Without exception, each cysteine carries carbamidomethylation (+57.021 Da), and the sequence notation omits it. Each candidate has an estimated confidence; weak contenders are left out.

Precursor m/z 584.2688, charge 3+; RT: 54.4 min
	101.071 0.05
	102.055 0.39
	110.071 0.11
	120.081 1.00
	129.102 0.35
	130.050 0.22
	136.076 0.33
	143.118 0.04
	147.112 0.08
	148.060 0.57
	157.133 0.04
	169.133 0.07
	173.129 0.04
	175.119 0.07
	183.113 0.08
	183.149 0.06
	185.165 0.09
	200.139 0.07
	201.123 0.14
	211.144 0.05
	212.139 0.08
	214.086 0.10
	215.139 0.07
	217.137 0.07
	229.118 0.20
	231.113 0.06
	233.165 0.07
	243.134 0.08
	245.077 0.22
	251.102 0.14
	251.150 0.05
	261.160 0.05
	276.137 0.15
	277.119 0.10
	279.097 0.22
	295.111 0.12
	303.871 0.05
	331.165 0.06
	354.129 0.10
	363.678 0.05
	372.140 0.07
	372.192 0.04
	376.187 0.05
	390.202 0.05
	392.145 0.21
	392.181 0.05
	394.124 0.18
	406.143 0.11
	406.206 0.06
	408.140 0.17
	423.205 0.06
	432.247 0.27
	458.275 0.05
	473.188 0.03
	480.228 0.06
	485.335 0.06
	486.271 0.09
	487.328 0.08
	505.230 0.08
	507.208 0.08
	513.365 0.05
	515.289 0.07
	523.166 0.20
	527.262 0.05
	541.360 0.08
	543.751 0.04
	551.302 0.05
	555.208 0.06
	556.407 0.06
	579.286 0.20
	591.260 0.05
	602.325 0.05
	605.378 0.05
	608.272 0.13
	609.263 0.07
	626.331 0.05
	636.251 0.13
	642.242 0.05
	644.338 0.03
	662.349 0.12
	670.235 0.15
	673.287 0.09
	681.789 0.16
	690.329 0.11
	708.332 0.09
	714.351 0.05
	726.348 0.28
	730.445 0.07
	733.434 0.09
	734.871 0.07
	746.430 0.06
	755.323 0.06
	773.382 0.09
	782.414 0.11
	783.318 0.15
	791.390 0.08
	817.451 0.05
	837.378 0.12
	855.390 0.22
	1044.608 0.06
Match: IDYDEFLEFM[+15.9949]KGVE (0.99)
Formula: C80H115N15O27S
Precursor mass error: +2.2 ppm
Matched intensity: 51%
From protein: Troponin C, slow skeletal and cardiac muscles (TNNC1, P63316)
Taxon: Homo sapiens
Neutral mass: 1749.785 Da
Stretches of unproven order: I1-D2, K11-V13
Labelled peaks: 120.081 (imm. F) | 148.060 (y1) | 102.055 (imm. E) | 136.076 (imm. Y) | 726.348 (y6) | 432.247 (y4) | 130.050 (y1-H2O) | 855.390 (y7) | 392.145 (DEF internal) | 229.118 (b2) | 579.286 (y5) | 523.166 (DYDE internal) | 394.124 (DYD internal) | 408.140 (YDE internal) | 783.318 (b6) | 201.123 (a2) | 636.251 (b5) | 837.378 (y7-H2O) | 662.349 (y6-CH4SO) | 708.332 (y6-H2O) | 505.230 (DEFL internal) | 507.208 (b4) | 791.390 (y7-CH4SO) | 423.205 (FM[+15.9949]K internal) | 480.228 (FM[+15.9949]KG internal) | 555.208 (YDEF internal) | 755.323 (a6) | 390.202 (EFL internal) | 392.181 (b3) | 363.678 (y6^2) | 372.192 (EFL-H2O internal)

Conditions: Material from Homo sapiens was analysed. Sample conditions: material: right atrium biopsy; clinical group: mitral valve regurgitation; fraction: 7. Protein digestion was performed with trypsin. Note that the data were acquired on Q Exactive with HCD fragmentation.